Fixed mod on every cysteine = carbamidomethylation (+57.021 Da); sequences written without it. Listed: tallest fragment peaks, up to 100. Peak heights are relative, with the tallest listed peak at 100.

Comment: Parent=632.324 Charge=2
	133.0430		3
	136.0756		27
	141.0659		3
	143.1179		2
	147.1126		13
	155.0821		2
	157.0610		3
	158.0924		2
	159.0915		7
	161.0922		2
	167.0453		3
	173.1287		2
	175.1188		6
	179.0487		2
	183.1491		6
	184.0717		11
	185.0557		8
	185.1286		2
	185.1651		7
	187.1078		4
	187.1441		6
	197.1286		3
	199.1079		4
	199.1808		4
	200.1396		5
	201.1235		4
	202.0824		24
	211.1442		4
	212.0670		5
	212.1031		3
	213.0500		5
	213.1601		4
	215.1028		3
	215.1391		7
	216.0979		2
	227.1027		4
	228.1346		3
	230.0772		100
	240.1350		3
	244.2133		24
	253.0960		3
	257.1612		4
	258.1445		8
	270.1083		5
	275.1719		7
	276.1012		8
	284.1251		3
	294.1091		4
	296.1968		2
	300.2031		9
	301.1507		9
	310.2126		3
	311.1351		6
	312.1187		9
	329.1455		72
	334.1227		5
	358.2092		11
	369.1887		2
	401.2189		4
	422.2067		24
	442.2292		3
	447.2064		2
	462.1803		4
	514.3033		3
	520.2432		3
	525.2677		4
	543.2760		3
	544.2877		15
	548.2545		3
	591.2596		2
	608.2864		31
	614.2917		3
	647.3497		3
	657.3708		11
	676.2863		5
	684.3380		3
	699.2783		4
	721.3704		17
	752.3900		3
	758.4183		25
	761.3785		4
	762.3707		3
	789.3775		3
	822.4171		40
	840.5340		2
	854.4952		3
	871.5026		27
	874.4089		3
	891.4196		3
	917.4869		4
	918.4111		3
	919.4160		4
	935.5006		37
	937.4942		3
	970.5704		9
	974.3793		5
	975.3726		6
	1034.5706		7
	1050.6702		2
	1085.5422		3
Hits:
1. NDVLTLWM[+15.9949]QK [high]
PTMs: oxidation on M8
Monoisotopic mass: 1262.6329 Da
Matched intensity: 71%
Bonds covered: 8 of 9
Observed mass: 1262.633 Da
Residues the ladder does not order: N1-D2
Peaks accounted for:
y1	147.1126
y2	275.1719
y3	422.2067
y4	608.2864
y5	721.3704
y6	822.4171
y7	935.5006
y8	1034.5706
b2	230.0772
b3	329.1455
b4	442.2292
b5	543.2760
y2-18	257.1612
y2-17	258.1445
y3-64	358.2092
y4-64	544.2877
y4-17	591.2596
y5-64	657.3708
y6-64	758.4183
y7-64	871.5026
y7-18	917.4869
y8-64	970.5704
b2-18	212.0670
b2-17	213.0500
b3-18	311.1351
b3-17	312.1187
b5-18	525.2677
a2	202.0824
a3	301.1507
int. VL-28	185.1651
int. DV-28	187.1078
int. LT-28	187.1441
int. LT-18	197.1286
int. VL	213.1601
int. DV	215.1028
int. LT	215.1391
int. M[+15.9949]Q	276.1012
int. WM[+15.9949]	334.1227
int. TLW	401.2189
int. LWM[+15.9949]	447.2064
int. WM[+15.9949]Q	462.1803
int. LTLW	514.3033
int. TLWM[+15.9949]	548.2545
imm. W	159.0915

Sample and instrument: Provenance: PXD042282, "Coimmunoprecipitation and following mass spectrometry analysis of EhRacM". This one is from Entamoeba histolytica HM-1:IMSS. Conditions of this sample: strain: HM-1:IMSS; material: trophozoites; genotype: HA-EhRacM overexpression; treatment: DSP crosslinking; medium: BIS medium; extract: anti-HA co-immunoprecipitation eluate. Proteins were proteolysed with trypsin. Data acquired on Orbitrap Fusion Lumos.